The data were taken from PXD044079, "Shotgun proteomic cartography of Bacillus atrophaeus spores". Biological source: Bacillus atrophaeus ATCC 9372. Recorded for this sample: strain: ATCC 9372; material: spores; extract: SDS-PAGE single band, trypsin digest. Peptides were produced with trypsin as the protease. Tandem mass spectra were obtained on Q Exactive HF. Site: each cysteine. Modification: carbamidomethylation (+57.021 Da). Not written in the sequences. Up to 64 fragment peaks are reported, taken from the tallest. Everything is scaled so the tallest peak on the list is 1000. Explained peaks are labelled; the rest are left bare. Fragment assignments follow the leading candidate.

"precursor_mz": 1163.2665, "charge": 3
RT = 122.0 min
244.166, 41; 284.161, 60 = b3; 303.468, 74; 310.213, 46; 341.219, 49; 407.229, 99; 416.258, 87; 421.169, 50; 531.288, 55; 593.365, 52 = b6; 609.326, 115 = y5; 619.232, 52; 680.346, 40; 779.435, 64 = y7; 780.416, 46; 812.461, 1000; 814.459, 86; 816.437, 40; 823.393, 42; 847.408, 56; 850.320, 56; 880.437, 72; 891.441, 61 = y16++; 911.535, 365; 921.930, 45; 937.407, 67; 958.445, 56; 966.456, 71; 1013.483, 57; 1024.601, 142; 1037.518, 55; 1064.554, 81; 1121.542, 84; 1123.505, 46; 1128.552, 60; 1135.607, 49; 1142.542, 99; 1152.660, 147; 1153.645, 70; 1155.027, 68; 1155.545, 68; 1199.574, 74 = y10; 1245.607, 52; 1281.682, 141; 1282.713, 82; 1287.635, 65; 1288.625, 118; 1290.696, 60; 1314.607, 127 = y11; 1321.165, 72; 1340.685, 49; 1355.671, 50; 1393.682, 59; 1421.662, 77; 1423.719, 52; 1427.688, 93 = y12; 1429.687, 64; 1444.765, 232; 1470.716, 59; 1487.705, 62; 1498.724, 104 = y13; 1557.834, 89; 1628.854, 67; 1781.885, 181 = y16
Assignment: SPVPIVLAASVEEQGQTPSVAIDYEQAVYDAIK (confidence 90%)
Mods: none
Formula: C156H247N37O53
Error: +0.2 ppm
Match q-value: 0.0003
Species: Bacillus atrophaeus
Order not shown by the fragments: S1-V3, P4-V6, L7-T17, P18-V20, Y24-Q26, A27-V28, Y29-K33
Probably mixed in: SQSSNDTFPTAM[+15.9949]HVAGVLAIYEQLVPALDQLR [z=3] - y3 416.26, y4 531.29, y7 812.46, y9 1024.60, y10 1152.66, y12 1444.77